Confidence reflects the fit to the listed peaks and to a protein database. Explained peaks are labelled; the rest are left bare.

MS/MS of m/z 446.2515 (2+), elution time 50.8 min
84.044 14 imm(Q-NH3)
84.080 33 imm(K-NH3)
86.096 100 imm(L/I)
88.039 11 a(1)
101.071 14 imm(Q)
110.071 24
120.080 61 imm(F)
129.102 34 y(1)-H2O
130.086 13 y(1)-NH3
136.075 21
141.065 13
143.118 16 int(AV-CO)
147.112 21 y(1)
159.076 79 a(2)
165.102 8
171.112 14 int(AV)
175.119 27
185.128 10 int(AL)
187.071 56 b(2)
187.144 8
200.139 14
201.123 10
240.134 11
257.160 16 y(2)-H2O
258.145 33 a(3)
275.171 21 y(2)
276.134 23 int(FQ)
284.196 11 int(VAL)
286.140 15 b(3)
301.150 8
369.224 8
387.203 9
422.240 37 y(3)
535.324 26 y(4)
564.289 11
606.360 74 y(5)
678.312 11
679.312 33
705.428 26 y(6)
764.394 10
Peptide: DAVALFQK
Confidence: 0.99
Formula: C41H66N10O12
Error: +2.6 ppm
Bond coverage: 6 of 7
Residues the ladder does not order: D1-A2

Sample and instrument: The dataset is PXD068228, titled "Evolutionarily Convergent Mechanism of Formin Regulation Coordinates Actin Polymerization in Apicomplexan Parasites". The sample analysed here came from Toxoplasma gondii ME49. The sample: strain: ME49; extract: in-gel tryptic digest. The peptides result from digestion with trypsin. Acquired on Orbitrap Eclipse.